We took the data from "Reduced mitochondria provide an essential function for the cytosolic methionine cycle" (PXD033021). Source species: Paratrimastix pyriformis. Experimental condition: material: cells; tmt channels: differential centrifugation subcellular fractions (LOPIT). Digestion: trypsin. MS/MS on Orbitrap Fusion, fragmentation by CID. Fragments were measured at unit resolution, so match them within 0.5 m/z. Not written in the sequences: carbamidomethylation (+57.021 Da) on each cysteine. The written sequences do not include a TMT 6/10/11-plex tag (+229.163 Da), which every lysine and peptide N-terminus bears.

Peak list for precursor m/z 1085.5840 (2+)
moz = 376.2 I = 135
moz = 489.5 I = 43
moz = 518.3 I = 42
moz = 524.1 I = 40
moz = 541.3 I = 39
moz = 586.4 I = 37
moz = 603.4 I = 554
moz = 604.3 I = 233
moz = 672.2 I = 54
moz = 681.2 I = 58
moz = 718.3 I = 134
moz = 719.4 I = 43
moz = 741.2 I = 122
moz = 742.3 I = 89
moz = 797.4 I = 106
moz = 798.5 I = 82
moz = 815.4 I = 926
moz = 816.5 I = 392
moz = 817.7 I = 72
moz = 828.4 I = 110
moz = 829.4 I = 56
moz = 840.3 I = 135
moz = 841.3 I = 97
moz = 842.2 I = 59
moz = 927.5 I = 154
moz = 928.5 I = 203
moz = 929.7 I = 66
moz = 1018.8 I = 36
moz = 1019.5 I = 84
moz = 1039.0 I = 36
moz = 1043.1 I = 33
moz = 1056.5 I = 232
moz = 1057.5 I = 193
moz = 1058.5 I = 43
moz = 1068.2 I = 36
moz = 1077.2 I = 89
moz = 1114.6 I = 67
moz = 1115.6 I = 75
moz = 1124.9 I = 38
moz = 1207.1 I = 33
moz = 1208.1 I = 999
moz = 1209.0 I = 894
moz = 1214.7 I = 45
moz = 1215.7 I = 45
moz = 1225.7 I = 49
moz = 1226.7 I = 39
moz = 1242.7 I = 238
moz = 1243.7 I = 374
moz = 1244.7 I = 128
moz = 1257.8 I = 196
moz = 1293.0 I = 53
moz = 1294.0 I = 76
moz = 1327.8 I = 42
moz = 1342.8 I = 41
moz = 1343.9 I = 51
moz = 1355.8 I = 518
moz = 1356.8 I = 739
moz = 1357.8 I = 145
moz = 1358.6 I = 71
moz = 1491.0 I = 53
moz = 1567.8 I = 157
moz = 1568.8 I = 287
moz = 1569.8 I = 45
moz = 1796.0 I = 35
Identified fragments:
376.2: y1
489.5: y2
518.3: b3
586.4: y3-17
603.4: y3
604.3: y3 iso1
681.2: b4
718.3: y4
719.4: y4 iso1
797.4: y5-18
815.4: y5
816.5: y5 iso1
828.4: b5
829.4: b5 iso1
927.5: b6
928.5: y6
929.7: y6 iso1
1056.5: b7
1057.5: b7 iso1
1114.6: y7
1214.7: a8
1242.7: b8
1243.7: y8
1244.7: y8 iso1
1327.8: a9
1342.8: y9
1355.8: b9
1567.8: b11
Assignment: NSSYFVEWIPN[Deamidated]NIK
Probability: 0.98
Modified residues: deamidation on N11; Molecular formula: C96[13C]8H154N20[15N]2O28; Mass error: +1.0 ppm; Matched intensity: 51%; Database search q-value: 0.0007; Order not shown by the fragments: N1-S3